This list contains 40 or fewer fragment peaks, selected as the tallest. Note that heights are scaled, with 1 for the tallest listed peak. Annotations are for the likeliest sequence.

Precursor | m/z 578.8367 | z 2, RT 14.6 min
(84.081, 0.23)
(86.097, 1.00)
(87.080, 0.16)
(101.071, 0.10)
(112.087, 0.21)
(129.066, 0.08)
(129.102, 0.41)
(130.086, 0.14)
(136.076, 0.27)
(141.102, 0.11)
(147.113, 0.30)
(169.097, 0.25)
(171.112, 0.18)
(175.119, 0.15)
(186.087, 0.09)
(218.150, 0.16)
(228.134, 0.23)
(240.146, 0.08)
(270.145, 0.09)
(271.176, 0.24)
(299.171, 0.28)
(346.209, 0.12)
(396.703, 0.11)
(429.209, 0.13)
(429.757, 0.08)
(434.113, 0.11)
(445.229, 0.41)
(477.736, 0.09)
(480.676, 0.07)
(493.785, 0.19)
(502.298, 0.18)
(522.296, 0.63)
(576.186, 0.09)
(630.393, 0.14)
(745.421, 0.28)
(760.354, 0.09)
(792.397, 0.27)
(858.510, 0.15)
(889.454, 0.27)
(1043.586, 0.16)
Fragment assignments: y1 +K 147.113, y2 +A 218.150, y4 +GA 346.209, y6 +GV 502.298, y7 +K 630.393, y8 +D 745.421, y9 +I 858.510, y9++ 429.757, y11++ +GA 493.785, y12 +G 1043.586, y12++ 522.296, b2 +IG 171.112, b3 +G 228.134, b4 +A 299.171, y1-H2O 129.102, y1-NH3 130.086, y3-H2O 271.176, int(GA-CO) 101.071, int(GA) 129.066, int(GGA) 186.087, immonium K-NH3 84.081, immonium L/I 86.097
ID: IGGAIDKGVGAAK
ID confidence: near certain, 99%
Not ruled out: nothing close
PTMs: none
Molecular formula: C50H89N15O16
Precursor mass error: -2.0 ppm
Bonds covered: 10 of 12
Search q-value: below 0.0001
From protein: UPF0337 protein CC_0938 (CC_0938, Q9A9N8)
Position in protein: 8-20
Organism: Caulobacter vibrioides
Precursor neutral mass: 1155.659 Da
Order not fixed by the main ion series: G8-V9, G10-A11

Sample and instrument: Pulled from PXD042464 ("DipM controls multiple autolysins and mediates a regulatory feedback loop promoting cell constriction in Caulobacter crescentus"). The sample was obtained from Caulobacter vibrioides. Conditions of this sample: strain: NA1000 derivative; material: cells; extract: anti-FLAG co-immunoprecipitation after formaldehyde crosslinking. Cleaved with trypsin. The instrument was Q Exactive Plus, and the fragmentation method was HCD.